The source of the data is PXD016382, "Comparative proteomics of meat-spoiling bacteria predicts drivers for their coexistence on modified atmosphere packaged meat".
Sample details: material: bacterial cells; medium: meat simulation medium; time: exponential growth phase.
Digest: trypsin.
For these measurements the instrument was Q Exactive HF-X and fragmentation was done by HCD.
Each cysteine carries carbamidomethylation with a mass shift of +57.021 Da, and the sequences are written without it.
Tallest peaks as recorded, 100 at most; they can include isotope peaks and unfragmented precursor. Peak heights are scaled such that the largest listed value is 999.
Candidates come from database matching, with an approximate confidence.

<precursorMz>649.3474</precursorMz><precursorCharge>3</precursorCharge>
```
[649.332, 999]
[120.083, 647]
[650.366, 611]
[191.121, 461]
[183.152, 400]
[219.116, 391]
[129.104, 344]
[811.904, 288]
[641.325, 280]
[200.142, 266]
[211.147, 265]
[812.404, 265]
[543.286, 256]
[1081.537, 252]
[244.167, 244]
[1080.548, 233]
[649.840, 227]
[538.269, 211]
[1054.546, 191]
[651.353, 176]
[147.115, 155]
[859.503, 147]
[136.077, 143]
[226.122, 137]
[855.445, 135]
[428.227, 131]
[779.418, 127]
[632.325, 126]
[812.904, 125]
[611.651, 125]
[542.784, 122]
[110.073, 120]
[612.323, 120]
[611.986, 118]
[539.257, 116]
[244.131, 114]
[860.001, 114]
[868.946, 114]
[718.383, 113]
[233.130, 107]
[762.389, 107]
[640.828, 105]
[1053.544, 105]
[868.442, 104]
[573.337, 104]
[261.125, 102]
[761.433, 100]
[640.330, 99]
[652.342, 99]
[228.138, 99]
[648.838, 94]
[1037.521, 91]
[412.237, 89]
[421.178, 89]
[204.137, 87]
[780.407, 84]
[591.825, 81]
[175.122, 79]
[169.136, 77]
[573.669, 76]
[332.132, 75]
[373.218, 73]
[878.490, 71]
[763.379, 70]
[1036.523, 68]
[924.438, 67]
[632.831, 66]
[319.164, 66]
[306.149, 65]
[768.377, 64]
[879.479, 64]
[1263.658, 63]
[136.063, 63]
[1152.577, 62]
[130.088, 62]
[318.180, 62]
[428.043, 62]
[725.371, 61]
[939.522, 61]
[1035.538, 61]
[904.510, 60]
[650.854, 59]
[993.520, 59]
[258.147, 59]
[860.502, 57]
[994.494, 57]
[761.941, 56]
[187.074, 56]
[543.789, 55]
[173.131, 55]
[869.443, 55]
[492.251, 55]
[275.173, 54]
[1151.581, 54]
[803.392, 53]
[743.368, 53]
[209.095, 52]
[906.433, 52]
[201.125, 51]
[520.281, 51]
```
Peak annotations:
- y1, 147.115
- y2, 275.173
- y3, 412.237
- y7, 904.510
- y8, 1035.538
- y10, 1263.658
- y10²⁺, 632.325
- y13²⁺, 768.377
- y14²⁺, 811.904
- y15²⁺, 868.442
- y16³⁺, 611.651
- b2, 211.147
- y1-H2O, 129.104
- y1-NH3, 130.088
- y2-NH3, 258.147
- y14-NH3²⁺, 803.392
- a2, 183.152
- H immonium, 110.073
- y16³⁺ isotope, 611.986
- y16³⁺ 2nd isotope, 612.323
- y10²⁺ isotope, 632.831
- y14²⁺ isotope, 812.404
- y14²⁺ 2nd isotope, 812.904
- y15²⁺ isotope, 868.946
- y15²⁺ 2nd isotope, 869.443
Proposed peptides:
* LPISSANPMMHEIIHQK, 99%
PTMs: none | Mass error: +14.9 ppm | Backbone bonds with an ion: 10 of 16 | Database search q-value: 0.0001 | Protein's organism: Brochothrix thermosphacta | Observed mass: 1945.020 Da | Order not shown by the fragments: S5-N7, P8-M9, H11-I14